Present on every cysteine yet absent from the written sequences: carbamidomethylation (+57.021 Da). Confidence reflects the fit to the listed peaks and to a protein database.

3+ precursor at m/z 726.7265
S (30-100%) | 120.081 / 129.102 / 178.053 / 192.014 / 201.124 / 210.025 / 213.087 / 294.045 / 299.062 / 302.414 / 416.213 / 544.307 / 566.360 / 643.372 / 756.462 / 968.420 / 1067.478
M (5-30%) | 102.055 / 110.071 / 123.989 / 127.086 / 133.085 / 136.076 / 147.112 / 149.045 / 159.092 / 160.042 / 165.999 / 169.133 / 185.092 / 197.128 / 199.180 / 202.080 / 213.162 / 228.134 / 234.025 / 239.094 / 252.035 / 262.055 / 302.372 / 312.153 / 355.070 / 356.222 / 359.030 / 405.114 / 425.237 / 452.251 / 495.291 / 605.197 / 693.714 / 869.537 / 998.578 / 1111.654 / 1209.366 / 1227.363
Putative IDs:
1) VPDIGNGEGEVIELLVKPGDK (prob. 99%)
Mods: none | Theoretical neutral mass: 2177.1580 Da | Mass error: -0.1 ppm | Matched intensity: 34% | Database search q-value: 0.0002 | Order not fixed by the main ion series: V1-P2, G5-E10, P18-D20
Peaks accounted for: 147.112 y1; 416.213 y4; 544.307 y5; 643.372 y6; 756.462 y7; 869.537 y8; 998.578 y9; 1111.654 y10; 197.128 b2; 312.153 b3; 425.237 b4; 968.420 b10; 1067.478 b11; 129.102 y1-H2O; 169.133 a2; 102.055 immonium E

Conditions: Proteins were subjected to digestion with trypsin. The experiment used Orbitrap Fusion as its mass spectrometer. Charge deconvolution was applied to those fragments whose charge was readable.